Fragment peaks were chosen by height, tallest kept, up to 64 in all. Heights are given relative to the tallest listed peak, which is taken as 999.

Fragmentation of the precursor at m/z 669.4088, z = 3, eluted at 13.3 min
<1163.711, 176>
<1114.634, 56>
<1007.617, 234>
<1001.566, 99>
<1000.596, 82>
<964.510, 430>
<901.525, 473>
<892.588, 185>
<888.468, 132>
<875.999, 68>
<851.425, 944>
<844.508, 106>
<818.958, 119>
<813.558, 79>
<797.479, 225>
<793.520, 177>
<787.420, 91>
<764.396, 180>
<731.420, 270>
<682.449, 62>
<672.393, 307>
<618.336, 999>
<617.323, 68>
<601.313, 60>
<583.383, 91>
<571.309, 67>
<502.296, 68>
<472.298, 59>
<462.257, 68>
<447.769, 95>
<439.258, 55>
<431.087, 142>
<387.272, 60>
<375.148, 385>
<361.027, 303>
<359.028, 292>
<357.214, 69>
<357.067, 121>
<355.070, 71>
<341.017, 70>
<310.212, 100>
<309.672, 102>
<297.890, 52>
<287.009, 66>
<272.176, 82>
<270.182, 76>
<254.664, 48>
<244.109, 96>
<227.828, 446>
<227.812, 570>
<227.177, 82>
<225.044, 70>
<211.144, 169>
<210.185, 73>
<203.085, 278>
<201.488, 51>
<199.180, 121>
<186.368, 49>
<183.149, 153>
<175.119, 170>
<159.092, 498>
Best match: LKDLIPIVILTDPIVESK
Assignment confidence: 90%
Other contenders: none
Mods: none
Chemical formula: C94H164N20O27
Calculated monoisotopic mass: 2005.2075 Da
Precursor mass error: -1.4 ppm
Share of listed intensity explained: 11%
Backbone bonds with an ion: 8 of 17
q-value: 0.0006
Fragment ions:
462.26,y4
672.39,y6
787.42,y7
888.47,y8
1114.63,y10
357.21,b3
583.38,b5
793.52,b7
892.59,b8

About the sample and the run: Proteins were subjected to digestion with trypsin. Spectrometer: Orbitrap Exploris 240.